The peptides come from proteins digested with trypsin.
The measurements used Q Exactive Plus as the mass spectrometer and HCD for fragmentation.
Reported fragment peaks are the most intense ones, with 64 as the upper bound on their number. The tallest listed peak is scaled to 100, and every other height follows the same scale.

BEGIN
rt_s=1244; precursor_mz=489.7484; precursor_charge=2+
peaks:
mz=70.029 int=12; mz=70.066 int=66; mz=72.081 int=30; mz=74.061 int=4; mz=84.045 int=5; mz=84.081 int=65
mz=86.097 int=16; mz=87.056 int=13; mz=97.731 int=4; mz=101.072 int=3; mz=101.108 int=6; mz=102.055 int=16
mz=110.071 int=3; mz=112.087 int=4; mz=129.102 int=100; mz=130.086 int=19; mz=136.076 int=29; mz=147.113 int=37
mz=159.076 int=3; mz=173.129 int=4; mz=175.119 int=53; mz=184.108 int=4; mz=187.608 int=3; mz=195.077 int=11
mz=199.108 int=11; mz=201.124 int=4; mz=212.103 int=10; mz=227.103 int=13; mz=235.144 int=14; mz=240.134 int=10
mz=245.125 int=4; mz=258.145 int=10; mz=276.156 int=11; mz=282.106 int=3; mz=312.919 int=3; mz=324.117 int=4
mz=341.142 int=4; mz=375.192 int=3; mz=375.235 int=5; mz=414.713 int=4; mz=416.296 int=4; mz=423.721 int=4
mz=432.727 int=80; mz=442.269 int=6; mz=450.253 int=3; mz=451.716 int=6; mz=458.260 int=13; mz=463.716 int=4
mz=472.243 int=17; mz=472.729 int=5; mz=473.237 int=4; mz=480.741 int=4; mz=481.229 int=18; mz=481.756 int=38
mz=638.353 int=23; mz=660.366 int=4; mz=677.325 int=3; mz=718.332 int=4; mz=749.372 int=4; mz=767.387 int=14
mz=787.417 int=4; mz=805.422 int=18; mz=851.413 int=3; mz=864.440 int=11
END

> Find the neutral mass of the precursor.
The m/z less the proton mass (1.00728), all multiplied by 2, is 977.482 Da.

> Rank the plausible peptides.
1. NPESFKEK (very strong, 98%)

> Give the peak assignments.
129.102: y_1-H2O
432.727: y_7++
70.066: imm. P
84.081: imm. K-NH3
147.113: y_1
638.353: y_5
130.086: y_1-NH3
481.229: precursor-NH3++
102.055: imm. E
767.387: y_6
87.056: a_1
195.077: b_2-NH3
276.156: y_2
864.440: y_7
212.103: b_2
258.145: y_2-H2O
101.108: imm. K
84.045: imm. E-H2O
341.142: b_3
423.721: y_7-H2O++
324.117: b_3-NH3
184.108: a_2
480.741: precursor-H2O++
749.372: y_6-H2O
375.192: y_6-H2O++

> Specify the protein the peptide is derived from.
HIG1 domain family member 2A, mitochondrial (HIGD2A, Q9BW72), residues 31 to 38.

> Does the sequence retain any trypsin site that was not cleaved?
1 found, after K6.

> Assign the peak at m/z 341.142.
The peak at m/z 341.142 is the ion b_3, which here means the first 3 residues (NPE), charge 1+.

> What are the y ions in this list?
y1, y2, y5, y6 and y7.